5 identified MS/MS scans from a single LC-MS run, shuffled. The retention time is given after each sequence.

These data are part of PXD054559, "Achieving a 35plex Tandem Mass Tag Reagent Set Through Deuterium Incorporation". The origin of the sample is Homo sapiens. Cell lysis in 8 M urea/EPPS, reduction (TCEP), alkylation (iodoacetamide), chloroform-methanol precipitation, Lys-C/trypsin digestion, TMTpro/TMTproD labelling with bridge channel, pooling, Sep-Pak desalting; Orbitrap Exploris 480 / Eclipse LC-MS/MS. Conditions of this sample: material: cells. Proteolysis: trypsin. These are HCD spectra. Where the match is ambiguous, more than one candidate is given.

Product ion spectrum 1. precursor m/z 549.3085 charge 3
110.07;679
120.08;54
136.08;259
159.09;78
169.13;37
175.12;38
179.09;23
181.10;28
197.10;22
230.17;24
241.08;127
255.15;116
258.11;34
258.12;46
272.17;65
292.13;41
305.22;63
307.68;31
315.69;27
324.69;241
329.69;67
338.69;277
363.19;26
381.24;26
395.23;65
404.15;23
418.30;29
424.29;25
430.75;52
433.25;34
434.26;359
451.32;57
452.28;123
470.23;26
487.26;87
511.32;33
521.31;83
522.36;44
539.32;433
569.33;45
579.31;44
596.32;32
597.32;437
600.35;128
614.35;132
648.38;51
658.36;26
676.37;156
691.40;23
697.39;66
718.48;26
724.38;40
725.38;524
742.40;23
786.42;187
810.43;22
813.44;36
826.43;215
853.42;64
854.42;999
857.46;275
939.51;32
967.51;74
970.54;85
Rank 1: (+304.21)-FSHLAWINTPR (near certain, 99%)
Peak assignments: {"H immonium": 110.07, "F immonium": 120.08, "W immonium": 159.09, "y1": 175.12, "y2-NH3": 255.15, "internal AW": 258.12, "y2": 272.17, "cleaved tag": 305.22, "b3-H2O++": 329.69, "b3++": 338.69, "b4++": 395.23, "a1": 424.29, "b5++": 430.75, "b1": 452.28, "y4-NH3": 470.23, "y4": 487.26, "a2": 511.32, "b2-H2O": 521.31, "b2": 539.32, "y5": 600.35, "a3": 648.38, "b3-H2O": 658.36, "b3": 676.37, "y6": 786.42, "y7": 857.46, "y8": 970.54}
Retention time: 55.8 min

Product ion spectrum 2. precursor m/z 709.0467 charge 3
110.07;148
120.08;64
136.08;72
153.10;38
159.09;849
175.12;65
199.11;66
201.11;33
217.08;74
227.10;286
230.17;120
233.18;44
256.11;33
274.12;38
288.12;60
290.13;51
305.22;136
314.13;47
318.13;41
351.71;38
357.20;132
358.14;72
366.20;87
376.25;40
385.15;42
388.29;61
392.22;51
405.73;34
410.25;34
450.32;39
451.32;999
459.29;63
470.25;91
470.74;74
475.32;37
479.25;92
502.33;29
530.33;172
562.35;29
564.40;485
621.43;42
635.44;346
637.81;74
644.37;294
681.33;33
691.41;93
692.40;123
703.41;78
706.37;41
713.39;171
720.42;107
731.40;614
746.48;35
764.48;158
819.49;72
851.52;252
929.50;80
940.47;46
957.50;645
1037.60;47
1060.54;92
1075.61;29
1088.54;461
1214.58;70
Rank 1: (+304.21)-PGANSPEMWSEAIK(+304.21) (near certain, 99%)
Peak assignments: {"W immonium": 159.09, "internal PE-CO": 199.11, "internal SE": 217.08, "internal PE": 227.10, "internal WS-H2O": 256.11, "internal WS": 274.12, "internal SEA": 288.12, "internal MW-CO": 290.13, "cleaved tag": 305.22, "internal SPE": 314.13, "internal MW": 318.13, "internal PEM": 358.14, "y1": 451.32, "b2": 459.29, "a3": 502.33, "b3": 530.33, "y2": 564.40, "y3": 635.44, "b4": 644.37, "a5": 703.41, "b5-H2O": 713.39, "b5": 731.40, "y4-H2O": 746.48, "y4": 764.48, "y5": 851.52, "a7": 929.50, "b7-NH3": 940.47, "b7": 957.50, "y6": 1037.60, "a8": 1060.54, "b8": 1088.54}
Retention time: 62.2 min

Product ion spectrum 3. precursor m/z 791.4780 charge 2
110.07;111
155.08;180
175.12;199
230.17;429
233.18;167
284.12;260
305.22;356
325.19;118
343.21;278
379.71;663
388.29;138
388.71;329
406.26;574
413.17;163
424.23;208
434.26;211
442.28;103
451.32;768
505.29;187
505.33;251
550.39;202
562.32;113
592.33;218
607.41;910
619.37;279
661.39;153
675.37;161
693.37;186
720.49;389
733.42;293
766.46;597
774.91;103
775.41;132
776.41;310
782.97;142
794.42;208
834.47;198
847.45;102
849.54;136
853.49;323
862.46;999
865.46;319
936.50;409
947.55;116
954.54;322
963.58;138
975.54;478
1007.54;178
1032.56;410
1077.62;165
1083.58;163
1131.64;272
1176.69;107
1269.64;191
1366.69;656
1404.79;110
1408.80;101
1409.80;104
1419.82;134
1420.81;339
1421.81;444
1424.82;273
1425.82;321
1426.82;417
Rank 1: (+304.21)-TVNNEIGVK(+304.21) (near certain, 99%)
Peak assignments: {"cleaved tag": 305.22, "b1": 406.26, "y1": 451.32, "b2": 505.33, "y2": 550.39, "y3": 607.41, "b3": 619.37, "y4": 720.49, "b4": 733.42, "prec-NH3++": 782.97, "a5": 834.47, "y5": 849.54, "b5": 862.46, "a6": 947.55, "y6": 963.58, "b6": 975.54, "b7": 1032.56, "y7": 1077.62, "b8": 1131.64, "y8": 1176.69}
Retention time: 30.6 min

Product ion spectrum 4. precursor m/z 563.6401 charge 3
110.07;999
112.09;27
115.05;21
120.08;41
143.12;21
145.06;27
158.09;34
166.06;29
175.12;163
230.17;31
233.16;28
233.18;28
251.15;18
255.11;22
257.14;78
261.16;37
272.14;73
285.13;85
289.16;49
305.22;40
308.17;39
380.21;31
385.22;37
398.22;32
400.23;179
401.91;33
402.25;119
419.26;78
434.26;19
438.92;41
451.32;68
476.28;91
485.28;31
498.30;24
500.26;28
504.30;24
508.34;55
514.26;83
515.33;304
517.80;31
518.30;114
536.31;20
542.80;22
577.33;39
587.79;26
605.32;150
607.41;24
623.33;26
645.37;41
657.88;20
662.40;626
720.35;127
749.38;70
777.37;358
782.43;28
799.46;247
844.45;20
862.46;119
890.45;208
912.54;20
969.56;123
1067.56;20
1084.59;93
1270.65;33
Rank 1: (+304.21)-NGEN(+0.98)GIHFLLNR (near certain, 99%)
Peak assignments: {"H immonium": 110.07, "R-NH3 immonium": 112.09, "F immonium": 120.08, "y1-NH3": 158.09, "y1": 175.12, "internal FL-CO": 233.16, "internal IH": 251.15, "internal HF-CO": 257.14, "internal FL": 261.16, "y2-NH3": 272.14, "internal HF": 285.13, "y2": 289.16, "cleaved tag": 305.22, "internal GIH": 308.17, "y3-NH3": 385.22, "internal IHF": 398.22, "y6++": 400.23, "y3": 402.25, "b1": 419.26, "b2": 476.28, "y8++": 485.28, "y4-NH3": 498.30, "b7++": 514.26, "y4": 515.33, "y9++": 542.80, "a3": 577.33, "b8++": 587.79, "b3": 605.32, "y5-NH3": 645.37, "y5": 662.40, "b4": 720.35, "a5": 749.38, "b5": 777.37, "y6-NH3": 782.43, "y6": 799.46, "a6": 862.46, "b6": 890.45, "y7": 912.54, "y8": 969.56, "y9-NH3": 1067.56, "y9": 1084.59, "y11": 1270.65}
Retention time: 52.4 min

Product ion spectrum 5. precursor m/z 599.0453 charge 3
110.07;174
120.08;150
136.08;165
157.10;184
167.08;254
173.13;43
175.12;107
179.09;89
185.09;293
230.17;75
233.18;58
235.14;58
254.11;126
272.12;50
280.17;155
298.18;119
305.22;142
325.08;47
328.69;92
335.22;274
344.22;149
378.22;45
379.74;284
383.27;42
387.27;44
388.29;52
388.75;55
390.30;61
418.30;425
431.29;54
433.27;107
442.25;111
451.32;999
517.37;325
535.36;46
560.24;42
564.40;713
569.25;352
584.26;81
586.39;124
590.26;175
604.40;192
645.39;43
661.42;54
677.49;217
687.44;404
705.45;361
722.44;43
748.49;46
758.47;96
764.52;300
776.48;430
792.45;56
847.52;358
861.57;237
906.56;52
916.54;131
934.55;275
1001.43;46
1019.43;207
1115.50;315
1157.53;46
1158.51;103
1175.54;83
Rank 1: (+304.21)-LVSTAASPSLIK(+304.21) (near certain, 99%)
Peak assignments: {"internal SP-CO": 157.10, "internal SP-H2O": 167.08, "internal SP": 185.09, "internal SPS-H2O": 254.11, "internal SPS": 272.12, "internal PSL-H2O": 280.17, "internal PSL": 298.18, "cleaved tag": 305.22, "a1": 390.30, "b1": 418.30, "y5++": 431.29, "y1": 451.32, "b2": 517.37, "y2": 564.40, "b3-H2O": 586.39, "b3": 604.40, "y3": 677.49, "b4-H2O": 687.44, "b4": 705.45, "a5": 748.49, "b5-H2O": 758.47, "y4": 764.52, "b5": 776.48, "b6": 847.52, "y5": 861.57, "a7": 906.56, "b7-H2O": 916.54, "b7": 934.55}
Retention time: 63.3 min